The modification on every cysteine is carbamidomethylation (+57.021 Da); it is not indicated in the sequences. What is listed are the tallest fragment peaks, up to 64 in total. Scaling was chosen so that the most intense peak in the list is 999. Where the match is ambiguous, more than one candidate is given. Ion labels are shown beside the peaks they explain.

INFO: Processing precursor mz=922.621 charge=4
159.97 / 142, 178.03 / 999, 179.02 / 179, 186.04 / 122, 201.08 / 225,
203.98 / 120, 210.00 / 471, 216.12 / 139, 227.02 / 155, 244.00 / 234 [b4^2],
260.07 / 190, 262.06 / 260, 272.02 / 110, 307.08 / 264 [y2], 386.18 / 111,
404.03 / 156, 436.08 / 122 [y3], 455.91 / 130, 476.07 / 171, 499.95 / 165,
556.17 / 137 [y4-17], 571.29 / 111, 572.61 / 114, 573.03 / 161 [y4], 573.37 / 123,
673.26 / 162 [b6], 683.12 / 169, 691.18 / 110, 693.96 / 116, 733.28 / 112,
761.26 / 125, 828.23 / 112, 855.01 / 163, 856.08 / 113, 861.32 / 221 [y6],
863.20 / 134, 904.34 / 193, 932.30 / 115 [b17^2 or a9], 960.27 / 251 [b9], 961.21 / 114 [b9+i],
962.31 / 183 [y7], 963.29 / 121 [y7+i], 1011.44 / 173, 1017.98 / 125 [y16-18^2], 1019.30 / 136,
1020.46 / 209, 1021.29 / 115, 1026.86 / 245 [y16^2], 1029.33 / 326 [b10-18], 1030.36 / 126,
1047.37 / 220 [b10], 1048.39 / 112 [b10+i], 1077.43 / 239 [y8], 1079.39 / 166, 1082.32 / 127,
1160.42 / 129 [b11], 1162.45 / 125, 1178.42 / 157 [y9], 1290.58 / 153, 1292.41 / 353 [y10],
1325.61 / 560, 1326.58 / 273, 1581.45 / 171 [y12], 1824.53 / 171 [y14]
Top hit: KTCPEGSEASLDTCVDINECENTDTCQHECK
Match confidence: 99%
Alternatives: none close
PTMs: only the fixed ones
Theoretical neutral mass: 3686.4535 Da
Explained intensity: 36%
Bond coverage: 16 of 30
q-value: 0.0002
Precursor neutral mass: 3686.455 Da
Residues whose order the peaks leave open: K1-P4, E5-G6, S7-A9, D12-V15, D16-I17, N18-E19, C20-E21, C26-Q27, C30-K31

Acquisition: The sample was digested using trypsin. Fragmentation used: HCD. Fragment masses are of low resolution, good to about 0.5 m/z.